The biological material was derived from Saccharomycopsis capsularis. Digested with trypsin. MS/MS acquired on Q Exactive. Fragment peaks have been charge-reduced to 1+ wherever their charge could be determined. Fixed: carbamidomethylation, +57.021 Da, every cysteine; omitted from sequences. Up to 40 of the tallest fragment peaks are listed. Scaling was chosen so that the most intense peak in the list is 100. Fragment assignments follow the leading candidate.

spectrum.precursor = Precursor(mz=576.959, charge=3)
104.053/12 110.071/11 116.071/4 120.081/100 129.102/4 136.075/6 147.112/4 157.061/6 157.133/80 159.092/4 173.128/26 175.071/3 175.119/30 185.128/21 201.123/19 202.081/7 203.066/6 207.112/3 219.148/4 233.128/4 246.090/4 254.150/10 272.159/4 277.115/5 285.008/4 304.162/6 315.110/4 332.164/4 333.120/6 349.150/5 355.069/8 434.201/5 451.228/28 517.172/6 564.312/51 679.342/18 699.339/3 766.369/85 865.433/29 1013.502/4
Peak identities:
m/z 104.053: Imm-M
m/z 120.081: Imm-F
m/z 157.133: a2
m/z 173.128: int IS-CO
m/z 175.071: int SD-CO
m/z 175.119: y1
m/z 185.128: b2
m/z 201.123: int IS
m/z 202.081: int NS
m/z 203.066: int SD
m/z 246.090: int MN
m/z 254.150: b3-H2O
m/z 272.159: b3
m/z 277.115: int FE
m/z 304.162: y2
m/z 315.110: int MNS-H2O
m/z 332.164: int SIM
m/z 333.120: int MNS
m/z 349.150: int NSF
m/z 434.201: y3-NH3
m/z 451.228: y3
m/z 564.312: y4
m/z 679.342: y5
m/z 699.339: b7-H2O
m/z 766.369: y6
m/z 865.433: y7
Suggested sequence: AISIMNSFVSDIFER (confidence 99%)
Modified residues: none; Molecular formula: C77H121N19O24S; Monoisotopic mass: 1727.8553 Da; Bond coverage: 9 of 14